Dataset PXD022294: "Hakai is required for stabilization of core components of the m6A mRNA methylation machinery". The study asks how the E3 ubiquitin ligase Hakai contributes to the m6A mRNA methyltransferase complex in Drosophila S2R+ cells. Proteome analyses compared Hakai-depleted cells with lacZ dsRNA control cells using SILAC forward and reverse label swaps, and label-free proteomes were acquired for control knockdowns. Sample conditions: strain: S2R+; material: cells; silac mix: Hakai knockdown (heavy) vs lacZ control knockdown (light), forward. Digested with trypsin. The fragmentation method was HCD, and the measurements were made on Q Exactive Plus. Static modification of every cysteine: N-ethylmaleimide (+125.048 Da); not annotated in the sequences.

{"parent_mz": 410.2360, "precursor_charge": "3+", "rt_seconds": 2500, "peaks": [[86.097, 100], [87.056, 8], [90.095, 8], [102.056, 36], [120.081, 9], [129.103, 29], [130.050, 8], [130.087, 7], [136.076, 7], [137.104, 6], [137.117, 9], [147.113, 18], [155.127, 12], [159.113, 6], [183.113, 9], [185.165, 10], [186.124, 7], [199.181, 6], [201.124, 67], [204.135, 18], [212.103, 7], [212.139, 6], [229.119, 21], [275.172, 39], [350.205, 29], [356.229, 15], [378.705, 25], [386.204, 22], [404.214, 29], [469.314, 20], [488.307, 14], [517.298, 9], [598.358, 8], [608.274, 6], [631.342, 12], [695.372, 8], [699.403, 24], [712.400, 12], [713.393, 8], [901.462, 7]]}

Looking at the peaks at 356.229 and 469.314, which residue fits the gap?
The gap comes to 113.085. The residue that fits is leucine or isoleucine (L/I), residue mass 113.084.

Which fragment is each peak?
y1 147.113; y2 204.135; y3 275.172; y4 404.214; y5 517.298; y6 631.342; b3 356.229; b4 469.314; b5 598.358; b6 712.400; y1-H2O 129.103; y1-NH3 130.087; y2-H2O 186.124; y4-H2O 386.204; b6-NH3 695.372; imm(L/I) 86.097; imm(N) 87.056; imm(E) 102.056

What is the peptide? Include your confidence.
KVQLENIQ(deam)AGK - confident

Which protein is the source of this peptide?
T-complex protein 1 subunit gamma (CCT3, P48605), residues 22 to 32.

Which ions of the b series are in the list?
b3, b4, b5 and b6.

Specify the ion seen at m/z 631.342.
m/z 631.342 is due to y6, that is, the last 6 residues (NIQAGK), charge 1+.